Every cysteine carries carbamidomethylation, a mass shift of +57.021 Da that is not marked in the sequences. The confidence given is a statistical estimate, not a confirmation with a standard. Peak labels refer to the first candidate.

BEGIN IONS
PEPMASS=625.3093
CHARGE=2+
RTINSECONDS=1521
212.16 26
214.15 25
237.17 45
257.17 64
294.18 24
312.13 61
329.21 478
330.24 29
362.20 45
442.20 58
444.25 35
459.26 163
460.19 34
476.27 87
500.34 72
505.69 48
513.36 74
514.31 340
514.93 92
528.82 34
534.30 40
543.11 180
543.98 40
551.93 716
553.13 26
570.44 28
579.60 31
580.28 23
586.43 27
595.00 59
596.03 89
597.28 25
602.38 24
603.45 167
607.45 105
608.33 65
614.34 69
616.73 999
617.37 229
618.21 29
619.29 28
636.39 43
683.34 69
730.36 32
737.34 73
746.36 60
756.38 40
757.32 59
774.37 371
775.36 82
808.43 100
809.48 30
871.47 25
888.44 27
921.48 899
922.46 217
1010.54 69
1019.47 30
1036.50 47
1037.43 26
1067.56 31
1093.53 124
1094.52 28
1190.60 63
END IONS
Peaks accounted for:
476.27 y4
636.39 y5 +C
737.34 y6 +T
808.43 y7 +A
921.48 y8 +L
1036.50 y9 +D
1093.53 y10 +G
214.15 b2 +RG
329.21 b3 +D
442.20 b4 +L
513.36 b5 +A
614.34 b6 +T
774.37 b7 +C
871.47 b8 +P
514.31 b9++ +R
543.11 b10++ +G
362.20 y3-NH3
459.26 y4-NH3
1019.47 y9-NH3
312.13 b3-NH3
597.28 b6-NH3
756.38 b7-H2O
757.32 b7-NH3
1010.54 b9-NH3
1067.56 b10-NH3
746.36 a7
616.73 p-H2O++
460.19 y4-NH3 isotope
775.36 b7 isotope
809.48 y7 isotope
922.46 y8 isotope
1037.43 y9 isotope
1094.52 y10 isotope
Suggested sequence: RGDLATCPRGF
Probability correct: 0.99
Elemental formula: C52H84N18O16S | Calculated mass: 1248.6033 Da | Matched intensity: 68% | Bonds covered: 10 of 10 | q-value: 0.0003 | Protein: Resistin (RETN, Q9HD89) | Protein positions: 57-67 | Species: Homo sapiens | Peptide ends: one end was not made by the enzyme | Order not shown by the fragments: none

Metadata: This sample is of Homo sapiens origin. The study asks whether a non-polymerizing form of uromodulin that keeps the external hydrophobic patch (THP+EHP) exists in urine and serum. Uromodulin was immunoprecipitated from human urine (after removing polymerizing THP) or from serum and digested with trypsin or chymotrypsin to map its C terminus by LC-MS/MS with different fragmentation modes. Sample conditions: method: Orbitrap Fusion Lumos, chymotrypsin digest, CID. Proteins were digested with chymotrypsin. Tandem mass spectra were obtained by CID. Expect fragment mass errors of up to 0.5 m/z.